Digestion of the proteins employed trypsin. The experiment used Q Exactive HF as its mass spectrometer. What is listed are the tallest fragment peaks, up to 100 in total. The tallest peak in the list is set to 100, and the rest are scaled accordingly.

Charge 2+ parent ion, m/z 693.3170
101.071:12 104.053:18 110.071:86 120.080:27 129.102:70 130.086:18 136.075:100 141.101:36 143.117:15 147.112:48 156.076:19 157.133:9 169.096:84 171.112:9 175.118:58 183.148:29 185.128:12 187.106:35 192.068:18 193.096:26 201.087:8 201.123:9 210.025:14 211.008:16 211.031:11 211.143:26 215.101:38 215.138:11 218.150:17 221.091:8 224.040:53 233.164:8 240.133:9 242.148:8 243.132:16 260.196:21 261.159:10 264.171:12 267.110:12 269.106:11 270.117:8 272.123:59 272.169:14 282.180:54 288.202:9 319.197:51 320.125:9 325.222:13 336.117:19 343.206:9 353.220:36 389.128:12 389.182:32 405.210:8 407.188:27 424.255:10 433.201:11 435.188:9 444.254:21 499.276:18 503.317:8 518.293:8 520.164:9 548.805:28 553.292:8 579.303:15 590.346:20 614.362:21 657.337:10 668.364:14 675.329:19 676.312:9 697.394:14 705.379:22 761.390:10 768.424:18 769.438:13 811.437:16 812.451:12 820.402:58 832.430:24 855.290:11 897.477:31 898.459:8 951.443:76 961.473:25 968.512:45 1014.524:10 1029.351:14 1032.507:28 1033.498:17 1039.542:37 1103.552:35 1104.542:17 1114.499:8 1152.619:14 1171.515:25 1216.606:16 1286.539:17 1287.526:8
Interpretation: VDGYMDDSAITAK [99%]
Modifications: none
Elemental formula: C58H92N14O23S
Explained intensity: 34%
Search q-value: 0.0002
Neutral mass: 1384.619 Da
Residues the ladder does not order: A9-I10
Peak labels:
136.08	imm. Y
951.44	y9
129.10	y1-H2O
272.12	b3
820.40	y8
319.20	y3
147.11	y1
215.10	b2
187.11	a2
407.19	a4
1171.52	y11
705.38	y7
590.35	y6
336.12	internal-DGY
130.09	y1-NH3
104.05	imm. M
1286.54	y12
218.15	y2
389.13	internal-DDSA
201.12	y2-NH3
435.19	b4
1114.50	y10
503.32	y5